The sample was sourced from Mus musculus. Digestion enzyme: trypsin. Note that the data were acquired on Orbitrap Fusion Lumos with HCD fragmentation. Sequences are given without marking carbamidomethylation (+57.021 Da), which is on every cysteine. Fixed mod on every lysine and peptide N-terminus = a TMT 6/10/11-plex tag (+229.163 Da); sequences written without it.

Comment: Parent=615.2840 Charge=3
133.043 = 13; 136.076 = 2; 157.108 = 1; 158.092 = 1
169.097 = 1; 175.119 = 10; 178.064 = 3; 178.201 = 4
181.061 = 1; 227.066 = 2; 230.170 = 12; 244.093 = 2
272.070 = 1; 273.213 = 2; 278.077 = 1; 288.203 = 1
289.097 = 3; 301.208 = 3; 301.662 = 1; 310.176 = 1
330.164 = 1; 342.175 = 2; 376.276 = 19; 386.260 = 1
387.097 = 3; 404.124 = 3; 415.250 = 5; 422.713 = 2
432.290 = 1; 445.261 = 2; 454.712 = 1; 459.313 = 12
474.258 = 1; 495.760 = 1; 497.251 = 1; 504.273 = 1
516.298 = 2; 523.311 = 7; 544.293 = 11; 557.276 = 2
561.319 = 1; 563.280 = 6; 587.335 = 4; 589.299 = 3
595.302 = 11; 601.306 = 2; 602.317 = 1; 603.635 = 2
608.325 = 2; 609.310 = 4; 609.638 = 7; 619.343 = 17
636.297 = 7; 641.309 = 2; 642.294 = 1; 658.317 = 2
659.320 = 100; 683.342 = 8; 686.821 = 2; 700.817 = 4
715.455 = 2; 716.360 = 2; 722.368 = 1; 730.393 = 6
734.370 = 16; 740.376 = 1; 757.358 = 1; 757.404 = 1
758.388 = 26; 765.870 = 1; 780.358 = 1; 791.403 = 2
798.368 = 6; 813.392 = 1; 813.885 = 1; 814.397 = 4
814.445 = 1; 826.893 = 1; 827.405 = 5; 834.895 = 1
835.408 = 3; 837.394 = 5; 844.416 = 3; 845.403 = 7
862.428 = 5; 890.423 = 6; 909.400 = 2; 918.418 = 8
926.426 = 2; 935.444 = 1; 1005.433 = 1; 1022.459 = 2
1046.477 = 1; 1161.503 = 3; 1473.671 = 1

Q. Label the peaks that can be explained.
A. y1 at 376.28, y2 at 523.31, y3 at 683.34, y3²⁺ at 342.18, y4 at 798.37, y5 at 926.43, b1 at 301.21, b2 at 415.25, b3 at 544.29, b4 at 659.32, b5 at 758.39, b6 at 918.42, b7 at 1046.48, b8 at 1161.50, y2-CH4SO at 459.31, y3-CH4SO at 619.34, y3-CH4SO²⁺ at 310.18, y4-CH4SO at 734.37, y4-H2O at 780.36, y5-CH4SO at 862.43, y5-NH3 at 909.40, y5-H2O²⁺ at 454.71, y6-CH4SO at 1022.46, b4-H2O at 641.31, b4-NH3 at 642.29, b5-H2O at 740.38, a1 at 273.21, a3 at 516.30, a5 at 730.39, a6 at 890.42, int NE at 244.09, int CQ at 289.10, int CQD at 404.12, immonium C(cam) at 133.04, cleaved tag at 230.17

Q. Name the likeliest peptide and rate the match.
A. ANEDVCQDCM(ox)K 99%